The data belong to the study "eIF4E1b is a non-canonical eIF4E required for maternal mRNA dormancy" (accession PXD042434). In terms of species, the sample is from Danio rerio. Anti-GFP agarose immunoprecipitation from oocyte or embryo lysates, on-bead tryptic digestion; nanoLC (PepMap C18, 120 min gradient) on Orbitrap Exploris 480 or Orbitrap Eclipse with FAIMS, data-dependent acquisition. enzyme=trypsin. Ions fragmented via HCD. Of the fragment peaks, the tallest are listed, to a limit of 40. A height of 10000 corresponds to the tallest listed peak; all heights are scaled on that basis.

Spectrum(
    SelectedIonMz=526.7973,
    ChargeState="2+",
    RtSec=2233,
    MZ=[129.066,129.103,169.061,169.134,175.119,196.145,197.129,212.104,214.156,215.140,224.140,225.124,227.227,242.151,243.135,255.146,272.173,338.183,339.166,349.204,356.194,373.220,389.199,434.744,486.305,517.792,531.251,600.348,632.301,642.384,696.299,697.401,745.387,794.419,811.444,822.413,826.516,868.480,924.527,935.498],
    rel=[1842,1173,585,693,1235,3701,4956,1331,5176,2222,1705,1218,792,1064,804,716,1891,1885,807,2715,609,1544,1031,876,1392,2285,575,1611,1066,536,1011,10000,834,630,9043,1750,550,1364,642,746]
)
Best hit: QINPNLTPR
Assignment confidence: 99%
Modifications: none | Elemental formula: C45H77N15O14 | Theoretical neutral mass: 1051.5774 Da | Cleavages seen: 8 of 8 | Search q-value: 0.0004 | From protein: Zygote arrest protein 1 (zar1, Q7T3T8) | Location: 60-68 | Protein's organism: Danio rerio | Termini: one end was not made by the enzyme
Marked peaks: 697.40 (y6) | 811.44 (y7) | 214.16 (a2) | 197.13 (internal LT-H2O) | 349.20 (y6 2+) | 517.79 (precursor-H2O 2+) | 215.14 (internal LT) | 272.17 (y2) | 338.18 (b3-H2O) | 224.14 (b2-H2O) | 600.35 (y5) | 373.22 (y3) | 486.31 (y4) | 212.10 (internal NP) | 175.12 (y1) | 225.12 (b2-NH3) | 242.15 (b2) | 339.17 (b3-NH3) | 255.15 (y2-NH3) | 924.53 (y8) | 794.42 (y7-NH3) | 356.19 (b3)